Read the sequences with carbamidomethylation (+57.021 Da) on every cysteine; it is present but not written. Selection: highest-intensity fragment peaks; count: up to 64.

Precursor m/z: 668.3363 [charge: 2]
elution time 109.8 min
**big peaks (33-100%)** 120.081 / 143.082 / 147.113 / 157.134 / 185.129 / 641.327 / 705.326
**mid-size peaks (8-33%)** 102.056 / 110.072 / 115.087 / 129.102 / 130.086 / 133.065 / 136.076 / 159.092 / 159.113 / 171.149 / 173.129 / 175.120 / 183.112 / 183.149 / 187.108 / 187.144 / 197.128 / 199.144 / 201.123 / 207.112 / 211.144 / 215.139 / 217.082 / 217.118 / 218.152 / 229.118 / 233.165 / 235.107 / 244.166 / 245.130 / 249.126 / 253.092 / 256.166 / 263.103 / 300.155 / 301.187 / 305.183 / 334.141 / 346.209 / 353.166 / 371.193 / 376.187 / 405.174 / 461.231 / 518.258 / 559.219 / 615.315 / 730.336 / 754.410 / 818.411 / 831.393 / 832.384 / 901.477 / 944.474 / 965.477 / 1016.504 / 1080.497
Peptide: AALDFLPM[+15.9949]DQAK (99%)
Molecular formula: C59H94N14O19S
Theoretical neutral mass: 1334.6540 Da
Mass error: +3.0 ppm
Cleavages seen: 9 of 11
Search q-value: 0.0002
Protein: UDP-Glucose Glycoprotein glucosylTransferase (uggt-1, Q9GPA0)
Position in protein: 770-781
Measured neutral mass: 1334.658 Da
Assigned peaks: 147.113 is y1, 218.152 is y2, 346.209 is y3, 461.231 is y4, 705.326 is y6, 353.166 is y6^2+, 818.411 is y7, 965.477 is y8, 1080.497 is y9, 143.082 is b2, 256.166 is b3, 371.193 is b4, 518.258 is b5, 129.102 is y1-H2O, 130.086 is y1-NH3, 201.123 is y2-NH3, 641.327 is y6-CH4SO, 754.410 is y7-CH4SO, 901.477 is y8-CH4SO, 1016.504 is y9-CH4SO, 115.087 is a2, 300.155 is int. ALD, 376.187 is int. LDF, 559.219 is int. PM[+15.9949]DQA, 120.081 is immonium F

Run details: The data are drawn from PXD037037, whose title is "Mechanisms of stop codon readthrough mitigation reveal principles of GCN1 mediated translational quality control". The study's record names Caenorhabditis elegans and Homo sapiens. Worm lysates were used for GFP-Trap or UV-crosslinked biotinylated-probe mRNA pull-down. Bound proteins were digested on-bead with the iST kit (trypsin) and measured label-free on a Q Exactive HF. enzyme=trypsin. Note that the data were acquired on Q Exactive HF with HCD fragmentation.